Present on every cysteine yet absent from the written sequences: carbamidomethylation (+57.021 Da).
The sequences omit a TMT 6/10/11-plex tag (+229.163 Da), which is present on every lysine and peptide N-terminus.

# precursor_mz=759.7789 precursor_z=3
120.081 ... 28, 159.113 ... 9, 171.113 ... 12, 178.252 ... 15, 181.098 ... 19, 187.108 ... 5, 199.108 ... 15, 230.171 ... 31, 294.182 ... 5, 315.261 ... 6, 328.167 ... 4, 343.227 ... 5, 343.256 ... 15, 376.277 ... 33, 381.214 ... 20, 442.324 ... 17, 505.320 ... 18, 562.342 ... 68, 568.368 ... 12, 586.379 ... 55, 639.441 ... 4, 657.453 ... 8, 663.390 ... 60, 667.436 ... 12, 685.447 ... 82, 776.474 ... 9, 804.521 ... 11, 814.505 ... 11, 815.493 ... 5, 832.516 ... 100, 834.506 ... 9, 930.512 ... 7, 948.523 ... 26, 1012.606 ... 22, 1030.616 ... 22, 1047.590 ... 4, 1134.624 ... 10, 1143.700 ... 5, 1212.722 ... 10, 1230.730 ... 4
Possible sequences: unidentified
Observed mass: 2276.315 Da

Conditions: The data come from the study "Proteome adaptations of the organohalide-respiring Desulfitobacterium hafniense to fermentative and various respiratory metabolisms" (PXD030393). The sample originates from Desulfitobacterium hafniense DCB-2. Recorded for this sample: strain: DCB-2; material: cells; extract: OFF-Gel peptide fraction; fraction: 02. The proteins had been digested by trypsin. Spectra from Orbitrap Fusion Lumos, fragmentation method HCD.